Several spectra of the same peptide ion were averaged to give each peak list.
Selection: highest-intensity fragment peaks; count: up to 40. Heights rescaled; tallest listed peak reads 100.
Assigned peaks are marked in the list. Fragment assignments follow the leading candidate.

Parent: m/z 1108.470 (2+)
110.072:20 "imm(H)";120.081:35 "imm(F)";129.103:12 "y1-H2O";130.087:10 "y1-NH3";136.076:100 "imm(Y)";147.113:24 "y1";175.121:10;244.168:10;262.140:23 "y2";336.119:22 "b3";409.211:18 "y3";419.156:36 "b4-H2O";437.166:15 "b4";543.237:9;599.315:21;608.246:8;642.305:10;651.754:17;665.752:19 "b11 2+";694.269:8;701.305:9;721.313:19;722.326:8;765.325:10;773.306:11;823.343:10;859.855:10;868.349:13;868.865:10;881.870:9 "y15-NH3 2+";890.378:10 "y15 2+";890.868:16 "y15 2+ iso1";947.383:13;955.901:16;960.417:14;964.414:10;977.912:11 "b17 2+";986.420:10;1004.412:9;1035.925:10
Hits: {"DGYTFVSHQQEVGTGYFDK, carrying a potassium ion in place of a proton (+37.956 Da) at an undetermined site": 0.90}
Protein match: Isocitrate lyase (aceA, P0A9G6)
Location: 392-410
Species: Escherichia coli

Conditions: Taxonomy: Escherichia coli. The method of fragmentation was HCD.